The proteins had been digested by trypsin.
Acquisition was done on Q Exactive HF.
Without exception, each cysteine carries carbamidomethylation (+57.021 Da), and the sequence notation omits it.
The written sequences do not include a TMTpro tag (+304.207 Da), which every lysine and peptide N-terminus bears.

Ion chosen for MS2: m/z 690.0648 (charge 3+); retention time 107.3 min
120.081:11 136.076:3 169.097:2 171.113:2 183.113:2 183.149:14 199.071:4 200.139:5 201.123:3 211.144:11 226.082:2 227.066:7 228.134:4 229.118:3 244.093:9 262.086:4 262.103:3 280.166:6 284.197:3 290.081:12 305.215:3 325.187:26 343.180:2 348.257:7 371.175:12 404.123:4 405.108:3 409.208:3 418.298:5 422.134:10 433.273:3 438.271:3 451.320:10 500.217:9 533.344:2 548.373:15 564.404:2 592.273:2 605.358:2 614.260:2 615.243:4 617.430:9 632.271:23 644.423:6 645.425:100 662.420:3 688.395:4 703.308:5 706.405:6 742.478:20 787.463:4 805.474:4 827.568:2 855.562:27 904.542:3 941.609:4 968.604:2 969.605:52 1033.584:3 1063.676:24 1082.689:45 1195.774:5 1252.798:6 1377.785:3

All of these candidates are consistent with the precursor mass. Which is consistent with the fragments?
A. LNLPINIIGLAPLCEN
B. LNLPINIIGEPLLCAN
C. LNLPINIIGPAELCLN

Final answer: A, LNLPINIIGLAPLCEN. How many b and y ions does each candidate match? 12 for A, 8 for B and 8 for C.

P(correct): 0.99
What each peak is: 169.097 is internal AP, 171.113 is internal IG, 183.149 is internal LP-CO, 200.139 is internal NL-CO, 211.144 is internal LP, 228.134 is internal NL, 244.093 is y2-H2O, 262.086 is internal CE-CO, 262.103 is y2, 284.197 is internal IIG, 290.081 is internal CE, 305.215 is tag ion, 325.187 is internal NLP, 371.175 is internal PLC, 404.123 is y3-H2O, 405.108 is y3-NH3, 418.298 is b1, 422.134 is y3, 438.271 is internal NLPI, 500.217 is internal PLCE, 614.260 is y5-H2O, 615.243 is y5-NH3, 617.430 is a3, 632.271 is y5, 645.425 is b3, 703.308 is y6, 742.478 is b4, 827.568 is a5, 855.562 is b5, 941.609 is a6, 969.605 is b6, 1082.689 is b7, 1195.774 is b8, 1252.798 is b9